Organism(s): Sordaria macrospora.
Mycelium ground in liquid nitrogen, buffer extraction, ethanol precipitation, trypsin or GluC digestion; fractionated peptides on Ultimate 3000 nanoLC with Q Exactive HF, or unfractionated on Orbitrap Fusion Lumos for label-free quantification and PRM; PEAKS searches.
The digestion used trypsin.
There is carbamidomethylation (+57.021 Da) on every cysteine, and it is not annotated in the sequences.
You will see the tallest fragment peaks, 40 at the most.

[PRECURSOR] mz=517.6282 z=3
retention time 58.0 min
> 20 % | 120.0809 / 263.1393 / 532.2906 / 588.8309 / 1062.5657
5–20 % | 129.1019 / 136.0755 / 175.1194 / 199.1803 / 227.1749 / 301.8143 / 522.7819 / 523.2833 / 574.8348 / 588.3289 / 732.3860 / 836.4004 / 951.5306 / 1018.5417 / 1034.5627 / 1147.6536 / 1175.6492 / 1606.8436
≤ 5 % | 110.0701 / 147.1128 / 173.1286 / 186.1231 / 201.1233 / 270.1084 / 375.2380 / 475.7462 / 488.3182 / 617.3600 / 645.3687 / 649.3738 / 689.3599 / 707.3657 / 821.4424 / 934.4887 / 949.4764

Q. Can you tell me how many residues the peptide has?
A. The peptide has 13 residues.

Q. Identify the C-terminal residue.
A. F = phenylalanine.

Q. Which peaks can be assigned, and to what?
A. 263.14 [y2], 617.36 [y5], 227.17 [b2], 649.37 [b5], 1062.57 [b9], 1175.65 [b10], 588.33 [b10 2+], 522.78 [b9-H2O 2+], 199.18 [a2], 1147.65 [a10], 110.07 [immonium H], 120.08 [immonium F]

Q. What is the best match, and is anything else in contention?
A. LLEHRPSTQLLPF
Posterior probability: 99%

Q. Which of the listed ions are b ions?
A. b2, b5, b9 and b10.